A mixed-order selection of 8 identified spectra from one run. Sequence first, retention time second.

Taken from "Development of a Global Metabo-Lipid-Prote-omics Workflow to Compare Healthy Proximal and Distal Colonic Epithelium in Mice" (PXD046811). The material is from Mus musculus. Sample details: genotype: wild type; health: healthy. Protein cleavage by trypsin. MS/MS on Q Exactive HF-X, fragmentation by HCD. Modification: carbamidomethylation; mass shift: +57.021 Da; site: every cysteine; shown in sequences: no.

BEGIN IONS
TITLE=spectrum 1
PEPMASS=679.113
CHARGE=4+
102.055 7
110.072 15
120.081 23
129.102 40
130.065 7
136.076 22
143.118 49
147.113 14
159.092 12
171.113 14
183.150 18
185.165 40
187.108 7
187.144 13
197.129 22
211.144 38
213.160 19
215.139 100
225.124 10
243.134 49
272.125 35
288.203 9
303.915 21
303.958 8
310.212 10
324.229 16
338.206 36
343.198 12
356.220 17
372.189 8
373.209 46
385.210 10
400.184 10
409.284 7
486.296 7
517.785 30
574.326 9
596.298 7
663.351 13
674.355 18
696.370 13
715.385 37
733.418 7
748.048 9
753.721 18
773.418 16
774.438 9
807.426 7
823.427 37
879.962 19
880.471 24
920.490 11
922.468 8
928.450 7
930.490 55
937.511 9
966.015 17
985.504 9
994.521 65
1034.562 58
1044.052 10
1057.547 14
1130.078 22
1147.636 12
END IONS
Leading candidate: EILVGDVGATITDPFKHFVGMLPEK
How sure: 0.99
Peak labels: a1 102.055; immonium H 110.072; immonium F 120.081; y1-H2O 129.102; y1 147.113; LP-CO internal 183.150; LV-CO internal 185.165; y3++ 187.108; LP internal 211.144; LV internal 213.160; a2 215.139; b2-H2O 225.124; b2 243.134; VGD internal 272.125; b3-H2O 338.206; GATI internal 343.198; b3 356.220; y3 373.209; LVGD internal 385.210; y4 486.296; y18+++ 663.351; y6 674.355; y19+++ 696.370; y12++ 715.385; y21+++ 753.721; y7 773.418; y14++ 823.427; y15++ 879.962; y15++ isotope 880.471; y8 920.490; y16++ 930.490; b10-H2O 937.511; y17++ 966.015; y18-H2O++ 985.504; y18++ 994.521; y19++ 1044.052; y9 1057.547; y21++ 1130.078
Elution time: 113.1 minutes

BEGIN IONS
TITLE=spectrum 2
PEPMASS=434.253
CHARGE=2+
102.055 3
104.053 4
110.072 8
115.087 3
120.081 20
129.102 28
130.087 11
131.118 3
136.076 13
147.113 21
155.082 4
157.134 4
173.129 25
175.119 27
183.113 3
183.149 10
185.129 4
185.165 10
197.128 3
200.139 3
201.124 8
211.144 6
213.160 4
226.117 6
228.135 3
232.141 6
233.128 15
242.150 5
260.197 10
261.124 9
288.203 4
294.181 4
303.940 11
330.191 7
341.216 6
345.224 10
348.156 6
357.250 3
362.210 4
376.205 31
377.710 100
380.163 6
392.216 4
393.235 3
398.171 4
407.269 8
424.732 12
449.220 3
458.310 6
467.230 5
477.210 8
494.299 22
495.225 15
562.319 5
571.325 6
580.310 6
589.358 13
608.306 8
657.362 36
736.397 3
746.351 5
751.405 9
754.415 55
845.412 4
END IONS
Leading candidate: IPYSFIK
How sure: 0.99
Peak labels: immonium F 120.081; y1-H2O 129.102; y1-NH3 130.087; immonium Y 136.076; y1 147.113; a2 183.149; b2 211.144; PY-CO internal 233.128; y2 260.197; PY internal 261.124; PYS internal 348.156; y6++ 377.710; YSF-H2O internal 380.163; YSF internal 398.171; y3 407.269; y4 494.299; PYSF internal 495.225; a5 580.310; b5 608.306; y5 657.362; y6-H2O 736.397; y6 754.415
Probably co-isolated: RVHLMNPMVPGLTGSK, 4+, precursor 434.99. Ions: y4 392.216; b3 393.235; y6 562.319; b6 751.405
Elution time: 71.1 minutes

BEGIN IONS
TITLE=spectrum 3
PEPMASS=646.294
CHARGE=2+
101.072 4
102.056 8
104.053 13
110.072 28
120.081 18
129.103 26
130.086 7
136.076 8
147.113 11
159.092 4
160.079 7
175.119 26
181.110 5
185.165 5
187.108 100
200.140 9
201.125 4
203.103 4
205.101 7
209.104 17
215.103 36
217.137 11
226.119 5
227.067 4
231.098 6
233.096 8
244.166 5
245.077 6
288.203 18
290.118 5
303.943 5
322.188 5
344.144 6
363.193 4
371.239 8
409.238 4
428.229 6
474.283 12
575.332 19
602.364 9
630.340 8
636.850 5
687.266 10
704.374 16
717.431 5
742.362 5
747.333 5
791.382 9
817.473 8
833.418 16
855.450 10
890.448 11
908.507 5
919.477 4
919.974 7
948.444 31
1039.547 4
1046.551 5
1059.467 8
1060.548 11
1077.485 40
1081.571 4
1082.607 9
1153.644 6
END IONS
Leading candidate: DVEDEETWIR
How sure: 0.99
Peak labels: immonium E 102.056; immonium W 159.092; y1 175.119; a2 187.108; ET-CO internal 203.103; b2 215.103; ED-H2O internal 227.067; ET internal 231.098; ED internal 245.077; y2 288.203; b3 344.144; y3 474.283; y4 575.332; y5 704.374; y6 833.418; y7 948.444; y8-H2O 1059.467; y8 1077.485
Probably co-isolated: MTGLVDEAIDTK, 2+, precursor 646.82. Ions: y1 147.113; b2 233.096; b3 290.118; y7 791.382; y8 890.448; y10 1060.548
Elution time: 71.0 minutes

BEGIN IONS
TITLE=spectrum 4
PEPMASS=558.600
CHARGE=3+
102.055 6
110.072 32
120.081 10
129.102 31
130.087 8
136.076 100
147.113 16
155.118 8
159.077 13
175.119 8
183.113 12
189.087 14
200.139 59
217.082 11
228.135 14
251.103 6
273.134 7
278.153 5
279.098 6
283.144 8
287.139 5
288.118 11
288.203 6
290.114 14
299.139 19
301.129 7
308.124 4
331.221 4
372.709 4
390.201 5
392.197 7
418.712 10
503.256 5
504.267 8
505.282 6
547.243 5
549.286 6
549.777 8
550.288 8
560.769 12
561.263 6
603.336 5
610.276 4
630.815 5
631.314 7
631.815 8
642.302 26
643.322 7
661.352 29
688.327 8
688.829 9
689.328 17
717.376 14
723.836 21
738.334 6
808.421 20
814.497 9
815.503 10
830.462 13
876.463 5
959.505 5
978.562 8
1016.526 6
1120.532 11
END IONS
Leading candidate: NLYYDEDQKLNMK
How sure: 0.99
Peak labels: immonium E 102.055; y1-H2O 129.102; y1-NH3 130.087; immonium Y 136.076; y1 147.113; a2 200.139; b2 228.135; y2 278.153; y6-NH3++ 372.709; y3 392.197; y8++ 503.256; y4 505.282; y9++ 560.769; y10++ 642.302; y11++ 723.836; y7 876.463; y9 1120.532
Elution time: 58.6 minutes

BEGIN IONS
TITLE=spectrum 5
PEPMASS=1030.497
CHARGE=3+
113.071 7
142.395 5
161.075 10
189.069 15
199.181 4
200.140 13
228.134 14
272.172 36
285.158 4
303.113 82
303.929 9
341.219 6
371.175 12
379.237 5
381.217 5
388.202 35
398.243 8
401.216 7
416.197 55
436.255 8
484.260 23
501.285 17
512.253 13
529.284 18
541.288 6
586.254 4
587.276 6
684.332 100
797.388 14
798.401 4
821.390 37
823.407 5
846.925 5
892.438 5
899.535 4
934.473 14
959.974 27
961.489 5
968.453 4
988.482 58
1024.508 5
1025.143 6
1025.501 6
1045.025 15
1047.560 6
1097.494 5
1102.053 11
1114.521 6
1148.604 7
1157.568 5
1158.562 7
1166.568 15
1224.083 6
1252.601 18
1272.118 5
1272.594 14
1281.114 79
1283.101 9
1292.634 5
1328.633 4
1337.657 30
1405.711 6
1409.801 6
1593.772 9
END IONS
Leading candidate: GMNLLGGDENLGPEVGMQETLLHPGEEPR
How sure: 0.99
Peak labels: a2 161.075; b2 189.069; NL-CO internal 200.140; NL internal 228.134; y2 272.172; NLG internal 285.158; b3 303.113; NLL internal 341.219; a4 388.202; NLLG internal 398.243; y3 401.216; b4 416.197; a5 501.285; b5-NH3 512.253; b5 529.284; y5 587.276; y6 684.332; y14++ 797.388; y7 821.390; y15++ 846.925; y8 934.473; y17++ 959.974; y18++ 988.482; y19++ 1045.025; y9 1047.560; b11-NH3 1097.494; y20++ 1102.053; b11 1114.521; y10 1148.604; y21-H2O++ 1157.568; y21++ 1166.568; y22++ 1224.083; y23++ 1252.601; y24-NH3++ 1272.594; y24++ 1281.114; y25-H2O++ 1328.633; y25++ 1337.657; y12 1405.711; y14 1593.772
Elution time: 100.3 minutes

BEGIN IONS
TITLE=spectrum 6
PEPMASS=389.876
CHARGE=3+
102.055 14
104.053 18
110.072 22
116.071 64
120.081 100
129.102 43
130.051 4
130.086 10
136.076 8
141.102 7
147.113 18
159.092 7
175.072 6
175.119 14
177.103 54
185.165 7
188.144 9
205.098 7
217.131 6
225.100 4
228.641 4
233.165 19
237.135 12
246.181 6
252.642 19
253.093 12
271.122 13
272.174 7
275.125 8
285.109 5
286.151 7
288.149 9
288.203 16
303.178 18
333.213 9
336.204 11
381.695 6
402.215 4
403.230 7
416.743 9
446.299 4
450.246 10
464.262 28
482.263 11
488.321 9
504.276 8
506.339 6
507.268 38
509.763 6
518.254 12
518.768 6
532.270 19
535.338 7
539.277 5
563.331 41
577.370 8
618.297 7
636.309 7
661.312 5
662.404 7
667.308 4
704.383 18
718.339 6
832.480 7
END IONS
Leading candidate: GFMKEELSVK
How sure: 0.99
Peak labels: immonium E 102.055; immonium M 104.053; immonium F 120.081; y1-H2O 129.102; y1-NH3 130.086; y1 147.113; a2 177.103; b2 205.098; y2 246.181; y3 333.213; y7++ 416.743; y4 446.299; y8++ 482.263; y6 704.383; y7 832.480
Probably co-isolated: MRPFEGFQR, 3+, precursor 389.86. Ions: y1 175.119; b2 288.149; y2 303.178; y3 450.246; y4 507.268; b4 532.270; y5 636.309; b5 661.312; b6 718.339
Elution time: 56.0 minutes

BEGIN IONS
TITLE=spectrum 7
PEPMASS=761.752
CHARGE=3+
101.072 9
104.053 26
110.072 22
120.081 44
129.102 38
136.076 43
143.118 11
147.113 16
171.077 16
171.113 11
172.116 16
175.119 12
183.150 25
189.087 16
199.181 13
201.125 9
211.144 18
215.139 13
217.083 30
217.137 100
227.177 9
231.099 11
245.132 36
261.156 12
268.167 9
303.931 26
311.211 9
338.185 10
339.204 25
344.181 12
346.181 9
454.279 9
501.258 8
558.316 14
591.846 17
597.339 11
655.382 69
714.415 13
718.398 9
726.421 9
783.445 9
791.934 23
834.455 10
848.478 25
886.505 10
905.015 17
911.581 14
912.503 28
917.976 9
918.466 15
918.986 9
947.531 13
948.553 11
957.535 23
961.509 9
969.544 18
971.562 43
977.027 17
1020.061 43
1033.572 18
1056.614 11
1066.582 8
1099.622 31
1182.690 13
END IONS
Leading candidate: MLTELLFELHVAATPDKLNK
How sure: 0.99
Peak labels: immonium M 104.053; immonium H 110.072; immonium F 120.081; y1-H2O 129.102; y1 147.113; a2 217.137; b2 245.132; y2 261.156; LTE internal 344.181; b3 346.181; y11++ 597.339; y6 714.415; y13++ 718.398; y14++ 791.934; y15++ 848.478; y8 886.505; y16++ 905.015; y9 957.535; y17++ 969.544; y18++ 1020.061; y10 1056.614
Elution time: 105.8 minutes

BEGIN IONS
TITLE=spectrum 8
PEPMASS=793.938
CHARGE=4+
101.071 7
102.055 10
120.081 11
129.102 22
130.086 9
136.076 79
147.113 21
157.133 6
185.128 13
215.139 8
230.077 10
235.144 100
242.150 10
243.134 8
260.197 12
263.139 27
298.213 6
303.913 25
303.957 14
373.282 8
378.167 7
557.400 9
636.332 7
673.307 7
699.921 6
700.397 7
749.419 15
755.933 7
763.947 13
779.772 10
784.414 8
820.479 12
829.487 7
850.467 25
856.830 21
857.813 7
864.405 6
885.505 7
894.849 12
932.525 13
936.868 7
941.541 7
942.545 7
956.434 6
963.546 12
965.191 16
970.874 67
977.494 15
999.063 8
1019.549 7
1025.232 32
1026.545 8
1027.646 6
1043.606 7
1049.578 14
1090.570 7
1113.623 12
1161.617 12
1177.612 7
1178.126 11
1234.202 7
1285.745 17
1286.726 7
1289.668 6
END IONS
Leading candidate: VYDNLTLQKTDLEIQIEELNKDLALLK
How sure: 0.99
Peak labels: immonium Q 101.071; immonium E 102.055; y1-H2O 129.102; y1-NH3 130.086; immonium Y 136.076; y1 147.113; LA-CO internal 157.133; LA internal 185.128; LT internal 215.139; DN internal 230.077; a2 235.144; LQ internal 242.150; LE internal 243.134; y2 260.197; b2 263.139; LAL internal 298.213; y3 373.282; b3 378.167; y5 557.400; y12++ 699.921; y13++ 763.947; y14++ 820.479; y22+++ 856.830; y24+++ 932.525; y16++ 941.541; y25+++ 970.874; y17++ 999.063; y26+++ 1025.232; y9 1027.646; y18++ 1049.578; y19++ 1113.623; b20-H2O++ 1178.126; y21++ 1234.202; y11 1285.745
Elution time: 118.2 minutes